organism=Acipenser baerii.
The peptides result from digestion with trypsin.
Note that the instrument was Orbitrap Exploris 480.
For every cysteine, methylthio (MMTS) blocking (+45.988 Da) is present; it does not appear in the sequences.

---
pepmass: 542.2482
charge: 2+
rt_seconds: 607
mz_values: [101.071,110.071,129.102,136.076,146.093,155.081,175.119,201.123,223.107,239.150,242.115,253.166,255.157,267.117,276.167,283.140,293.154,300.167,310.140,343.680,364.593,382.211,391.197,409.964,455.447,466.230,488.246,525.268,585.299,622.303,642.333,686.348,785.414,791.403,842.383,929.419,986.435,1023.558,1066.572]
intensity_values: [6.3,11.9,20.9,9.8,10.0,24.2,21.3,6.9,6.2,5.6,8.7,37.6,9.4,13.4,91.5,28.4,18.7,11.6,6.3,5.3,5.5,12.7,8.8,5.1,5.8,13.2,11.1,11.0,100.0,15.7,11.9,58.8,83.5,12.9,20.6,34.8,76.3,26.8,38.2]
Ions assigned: 136.076 = immonium Y, 155.081 = b2, 175.119 = y1, 242.115 = b3, 622.303 = y5, 842.383 = y7, 929.419 = y8, 986.435 = y9
Interpretation: PGSGYTNTMR
Posterior probability: 99%
Mods: none; Molecular formula: C44H70N14O16S; Calculated mass: 1082.4815 Da; Mass error: +0.3 ppm; Matched intensity: 23%; Bond coverage: 5 of 9; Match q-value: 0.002; Measured neutral mass: 1082.482 Da; Stretches of unproven order: G4-Y5, T6-M9